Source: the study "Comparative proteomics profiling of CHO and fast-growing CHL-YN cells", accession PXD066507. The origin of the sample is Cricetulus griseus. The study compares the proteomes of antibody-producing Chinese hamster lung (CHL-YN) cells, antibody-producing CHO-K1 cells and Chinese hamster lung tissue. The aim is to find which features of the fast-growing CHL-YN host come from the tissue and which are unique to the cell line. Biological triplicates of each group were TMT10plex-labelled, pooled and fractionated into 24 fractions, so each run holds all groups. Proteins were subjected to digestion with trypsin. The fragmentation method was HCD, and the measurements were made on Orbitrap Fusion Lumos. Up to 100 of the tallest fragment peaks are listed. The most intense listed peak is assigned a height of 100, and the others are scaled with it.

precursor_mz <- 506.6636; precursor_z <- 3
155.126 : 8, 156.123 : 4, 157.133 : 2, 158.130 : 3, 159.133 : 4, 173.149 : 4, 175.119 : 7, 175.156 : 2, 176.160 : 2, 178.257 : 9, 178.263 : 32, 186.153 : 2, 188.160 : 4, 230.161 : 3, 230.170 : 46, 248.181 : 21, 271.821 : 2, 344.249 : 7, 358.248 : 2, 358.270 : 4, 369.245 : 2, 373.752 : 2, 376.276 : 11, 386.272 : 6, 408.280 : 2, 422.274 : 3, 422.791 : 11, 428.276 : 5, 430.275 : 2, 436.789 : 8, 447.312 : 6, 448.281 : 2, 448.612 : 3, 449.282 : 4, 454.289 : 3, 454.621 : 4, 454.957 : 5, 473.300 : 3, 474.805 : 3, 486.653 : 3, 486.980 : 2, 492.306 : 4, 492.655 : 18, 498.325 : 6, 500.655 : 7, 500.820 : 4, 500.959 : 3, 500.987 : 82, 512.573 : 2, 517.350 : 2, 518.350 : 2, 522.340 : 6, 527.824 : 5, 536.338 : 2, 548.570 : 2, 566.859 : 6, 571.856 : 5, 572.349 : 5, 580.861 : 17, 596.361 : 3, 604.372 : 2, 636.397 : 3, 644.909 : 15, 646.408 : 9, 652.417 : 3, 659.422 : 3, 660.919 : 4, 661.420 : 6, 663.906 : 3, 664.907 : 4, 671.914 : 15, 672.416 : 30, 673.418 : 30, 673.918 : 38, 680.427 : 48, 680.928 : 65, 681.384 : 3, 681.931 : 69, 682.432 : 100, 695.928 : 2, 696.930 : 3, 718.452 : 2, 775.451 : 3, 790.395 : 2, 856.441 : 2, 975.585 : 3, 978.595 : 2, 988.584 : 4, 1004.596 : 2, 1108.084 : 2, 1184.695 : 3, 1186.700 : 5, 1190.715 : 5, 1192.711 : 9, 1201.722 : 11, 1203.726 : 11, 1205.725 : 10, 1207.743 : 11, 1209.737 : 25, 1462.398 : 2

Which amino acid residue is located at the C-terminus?
Lysine, i.e. K.

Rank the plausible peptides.
1. [TMT6plex]-RK[TMT6plex]EQAAK[TMT6plex] (confidence 0.99)

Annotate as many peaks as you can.
500.987 precursor-NH3 3+; 230.170 whole tag; 376.276 y1; 646.408 y4; 436.789 b3 2+; 500.655 precursor-H2O 3+; 386.272 b1; 447.312 y2; 566.859 y6 2+; 428.276 b3-NH3 2+; 571.856 b6 2+; 527.824 b5-NH3 2+; 492.306 b4-NH3 2+; 500.820 b4 2+; 775.451 y5; 518.350 y3; 536.338 b5 2+

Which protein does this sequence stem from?
DnaJ homolog subfamily C member 2 (Dnajc2, A0A8C2LE85), residues 303 to 309 (other genes whose proteins hold it: 1).

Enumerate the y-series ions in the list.
y1, y2, y3, y4, y5 and y6.

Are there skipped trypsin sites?
2, after R1 and K2.